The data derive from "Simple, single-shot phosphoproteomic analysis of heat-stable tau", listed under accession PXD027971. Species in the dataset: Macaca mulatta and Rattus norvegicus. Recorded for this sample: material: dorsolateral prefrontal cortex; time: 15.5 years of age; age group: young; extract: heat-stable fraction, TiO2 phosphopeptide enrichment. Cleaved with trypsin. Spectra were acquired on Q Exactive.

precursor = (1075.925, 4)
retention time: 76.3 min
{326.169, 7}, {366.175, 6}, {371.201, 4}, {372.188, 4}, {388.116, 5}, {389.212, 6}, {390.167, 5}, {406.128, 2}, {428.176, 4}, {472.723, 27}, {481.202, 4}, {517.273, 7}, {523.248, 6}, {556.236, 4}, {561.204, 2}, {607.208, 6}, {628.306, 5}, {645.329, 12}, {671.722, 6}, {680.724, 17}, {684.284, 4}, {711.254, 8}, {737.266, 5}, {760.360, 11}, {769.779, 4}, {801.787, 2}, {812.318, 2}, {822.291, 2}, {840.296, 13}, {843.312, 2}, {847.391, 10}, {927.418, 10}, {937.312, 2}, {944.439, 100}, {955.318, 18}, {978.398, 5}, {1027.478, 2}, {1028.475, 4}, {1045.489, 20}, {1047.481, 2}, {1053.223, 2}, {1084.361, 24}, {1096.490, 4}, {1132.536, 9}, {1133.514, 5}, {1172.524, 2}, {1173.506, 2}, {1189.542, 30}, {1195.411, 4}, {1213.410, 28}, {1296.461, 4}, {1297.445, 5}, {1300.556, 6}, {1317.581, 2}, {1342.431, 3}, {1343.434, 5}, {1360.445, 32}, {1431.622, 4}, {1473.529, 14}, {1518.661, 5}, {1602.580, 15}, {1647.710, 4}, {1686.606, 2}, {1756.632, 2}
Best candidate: DLHDDDEDEEM[+15.9949]LETADGESM[+15.9949]NTEESNQGSTPSDQQQNK (secure, 99%)
Formula: C165H254N48O83S2
Theoretical neutral mass: 4299.6572 Da
Organism: Macaca mulatta
Observed mass: 4299.671 Da
Order not fixed by the main ion series: D1-H3, T14-E23, G28-S29, Q36-K38
Annotated peaks: y3+ = 389.212; y4+ = 517.273; y5+ = 645.329; y6+ = 760.360; y7+ = 847.391; y8+ = 944.439; y8++ = 472.723; y9+ = 1045.489; y9++ = 523.248; y11+ = 1189.542; y12+ = 1317.581; y13+ = 1431.622; y14+ = 1518.661; y15+ = 1647.710; b3+ = 366.175; b4+ = 481.202; b6+ = 711.254; b7+ = 840.296; b8+ = 955.318; b9+ = 1084.361; b10+ = 1213.410; b10++ = 607.208; b11+ = 1360.445; b11++ = 680.724; b12+ = 1473.529; b12++ = 737.266; b13+ = 1602.580; b13++ = 801.787; y3-H2O+ = 371.201; y3-NH3+ = 372.188; y5-NH3+ = 628.306; y8-NH3+ = 927.418; y9-H2O+ = 1027.478; y11-NH3+ = 1172.524; y12-NH3+ = 1300.556; b7-H2O+ = 822.291; b8-H2O+ = 937.312; b10-H2O+ = 1195.411; b11-H2O+ = 1342.431; b11-H2O++ = 671.722; b14-H2O++ = 843.312; b15-H2O+ = 1756.632; internal-EEM[+15.9949]-H2O = 388.116; internal-EM[+15.9949]L = 390.167; internal-EEM[+15.9949] = 406.128; internal-PSDQ = 428.176; internal-PSDQQ = 556.236; b11-H2O+ iso1 = 1343.434